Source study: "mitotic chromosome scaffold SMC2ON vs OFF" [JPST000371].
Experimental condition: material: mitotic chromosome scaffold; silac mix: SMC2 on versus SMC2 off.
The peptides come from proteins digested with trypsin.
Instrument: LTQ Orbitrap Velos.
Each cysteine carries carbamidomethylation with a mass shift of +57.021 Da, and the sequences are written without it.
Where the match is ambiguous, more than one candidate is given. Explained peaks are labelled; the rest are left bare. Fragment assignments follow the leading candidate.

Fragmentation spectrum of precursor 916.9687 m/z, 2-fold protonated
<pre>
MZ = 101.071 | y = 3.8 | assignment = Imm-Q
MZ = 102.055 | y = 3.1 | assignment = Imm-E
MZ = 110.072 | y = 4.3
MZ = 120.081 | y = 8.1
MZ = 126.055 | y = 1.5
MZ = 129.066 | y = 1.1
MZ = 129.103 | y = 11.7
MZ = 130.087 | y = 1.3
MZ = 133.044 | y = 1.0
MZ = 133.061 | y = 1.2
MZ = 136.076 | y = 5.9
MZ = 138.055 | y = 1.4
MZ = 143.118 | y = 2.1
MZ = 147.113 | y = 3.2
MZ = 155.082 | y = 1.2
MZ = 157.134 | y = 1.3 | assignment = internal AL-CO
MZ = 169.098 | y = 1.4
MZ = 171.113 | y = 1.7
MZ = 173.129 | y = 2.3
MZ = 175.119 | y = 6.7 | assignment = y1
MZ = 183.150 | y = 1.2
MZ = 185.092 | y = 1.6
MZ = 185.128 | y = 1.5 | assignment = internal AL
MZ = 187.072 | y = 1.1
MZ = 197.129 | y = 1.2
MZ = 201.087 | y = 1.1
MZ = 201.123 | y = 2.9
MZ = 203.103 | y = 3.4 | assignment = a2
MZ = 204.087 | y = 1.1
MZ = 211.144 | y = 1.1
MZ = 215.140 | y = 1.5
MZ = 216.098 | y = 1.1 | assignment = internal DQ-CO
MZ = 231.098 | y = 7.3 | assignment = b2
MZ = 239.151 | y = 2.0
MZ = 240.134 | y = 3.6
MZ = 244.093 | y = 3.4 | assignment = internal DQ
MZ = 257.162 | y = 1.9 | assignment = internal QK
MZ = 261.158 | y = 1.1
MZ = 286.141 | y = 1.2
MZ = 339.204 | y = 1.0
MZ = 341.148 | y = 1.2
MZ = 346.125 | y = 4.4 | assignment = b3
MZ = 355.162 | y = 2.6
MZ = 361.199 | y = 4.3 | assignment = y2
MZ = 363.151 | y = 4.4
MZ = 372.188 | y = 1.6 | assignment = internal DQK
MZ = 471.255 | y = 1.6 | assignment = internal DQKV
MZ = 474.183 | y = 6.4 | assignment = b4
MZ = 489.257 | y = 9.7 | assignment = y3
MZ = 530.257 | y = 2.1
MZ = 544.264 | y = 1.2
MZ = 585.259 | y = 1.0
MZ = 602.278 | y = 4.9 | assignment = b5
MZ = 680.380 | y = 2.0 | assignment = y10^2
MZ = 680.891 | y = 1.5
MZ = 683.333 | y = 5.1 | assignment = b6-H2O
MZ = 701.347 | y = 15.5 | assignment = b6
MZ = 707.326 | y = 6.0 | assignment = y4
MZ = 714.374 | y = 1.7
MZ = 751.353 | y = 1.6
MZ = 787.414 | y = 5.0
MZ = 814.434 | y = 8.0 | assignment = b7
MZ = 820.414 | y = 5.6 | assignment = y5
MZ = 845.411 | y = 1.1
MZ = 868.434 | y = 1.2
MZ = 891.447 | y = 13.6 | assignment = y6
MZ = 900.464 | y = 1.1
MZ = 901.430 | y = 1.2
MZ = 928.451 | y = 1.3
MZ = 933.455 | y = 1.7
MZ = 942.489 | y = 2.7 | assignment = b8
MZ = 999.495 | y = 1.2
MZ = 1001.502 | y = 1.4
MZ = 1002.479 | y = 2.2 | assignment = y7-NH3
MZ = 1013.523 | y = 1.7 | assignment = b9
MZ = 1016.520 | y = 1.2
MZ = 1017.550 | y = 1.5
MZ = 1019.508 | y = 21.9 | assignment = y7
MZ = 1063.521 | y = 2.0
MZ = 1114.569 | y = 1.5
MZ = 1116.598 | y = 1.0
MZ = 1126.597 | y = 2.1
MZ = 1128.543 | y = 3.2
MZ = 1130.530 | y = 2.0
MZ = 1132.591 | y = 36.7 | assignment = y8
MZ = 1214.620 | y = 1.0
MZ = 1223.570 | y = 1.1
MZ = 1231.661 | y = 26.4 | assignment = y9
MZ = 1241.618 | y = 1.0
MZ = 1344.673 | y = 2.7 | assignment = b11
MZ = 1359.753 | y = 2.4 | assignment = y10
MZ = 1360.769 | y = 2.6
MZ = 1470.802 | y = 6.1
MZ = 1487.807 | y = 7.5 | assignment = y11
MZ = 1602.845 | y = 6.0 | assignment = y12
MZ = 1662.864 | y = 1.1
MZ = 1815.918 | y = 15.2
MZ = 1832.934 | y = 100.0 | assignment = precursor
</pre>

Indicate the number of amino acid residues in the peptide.
Residues: 14.

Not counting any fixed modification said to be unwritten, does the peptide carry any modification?
Yes, as follows: dioxidation on W11.

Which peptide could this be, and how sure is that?
1. TEDQKVIQALW(diox)QWR (probable)

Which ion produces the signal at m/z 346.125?
The peak at m/z 346.125 comes from b3, that is, the first 3 residues (TED), charge 1+.

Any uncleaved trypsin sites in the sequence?
No cut occurred after K5, so the count is 1.

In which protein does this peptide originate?
Nucleophosmin (NPM1, P16039), residues 278 to 291; it is shared, with other genes numbering 1.